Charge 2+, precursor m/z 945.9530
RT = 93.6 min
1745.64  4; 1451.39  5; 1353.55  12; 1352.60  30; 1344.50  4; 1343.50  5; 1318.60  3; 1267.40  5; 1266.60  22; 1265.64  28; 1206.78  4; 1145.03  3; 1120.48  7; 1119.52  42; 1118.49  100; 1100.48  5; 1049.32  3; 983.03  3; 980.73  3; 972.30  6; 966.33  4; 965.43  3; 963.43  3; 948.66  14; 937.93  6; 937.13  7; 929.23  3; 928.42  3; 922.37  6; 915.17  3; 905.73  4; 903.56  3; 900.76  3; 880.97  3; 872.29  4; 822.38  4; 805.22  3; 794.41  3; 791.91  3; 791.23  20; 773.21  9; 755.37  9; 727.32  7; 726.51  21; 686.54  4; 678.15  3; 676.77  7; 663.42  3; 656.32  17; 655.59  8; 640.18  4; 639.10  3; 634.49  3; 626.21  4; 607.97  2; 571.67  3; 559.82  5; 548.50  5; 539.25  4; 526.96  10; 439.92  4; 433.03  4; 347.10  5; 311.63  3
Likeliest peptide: FYEVSFPVQMDDGTKK, 99%
PTMs: none; Monoisotopic mass: 1889.8870 Da; Precursor mass error: +2.4 ppm; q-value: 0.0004; Organism: Eubacterium maltosivorans; Residues whose order the peaks leave open: F1-Y2, P7-V8, G13-K16
Assigned peaks: {"433.03": "y_4", "539.25": "b_4", "559.82": "y_10++", "626.21": "b_5", "663.42": "y_6", "676.77": "y_12++", "726.51": "y_13++", "755.37": "b_6-H2O", "773.21": "b_6", "791.23": "y_14++", "794.41": "y_7", "922.37": "y_8", "1100.48": "y_10-H2O", "1118.49": "y_10", "1119.52": "y_10 iso1", "1265.64": "y_11", "1266.60": "y_11 iso1", "1343.50": "b_11", "1344.50": "b_11 iso1", "1352.60": "y_12", "1353.55": "y_12 iso1"}

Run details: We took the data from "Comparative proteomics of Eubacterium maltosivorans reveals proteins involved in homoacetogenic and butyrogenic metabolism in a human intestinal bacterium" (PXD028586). The sample was obtained from Eubacterium maltosivorans. Experimental condition: material: cells; time: late exponential phase. Digestion of the proteins employed trypsin. The mass spectrometer used was LTQ Orbitrap, with CID as the fragmentation method. Fragment m/z values are accurate only to about 0.5.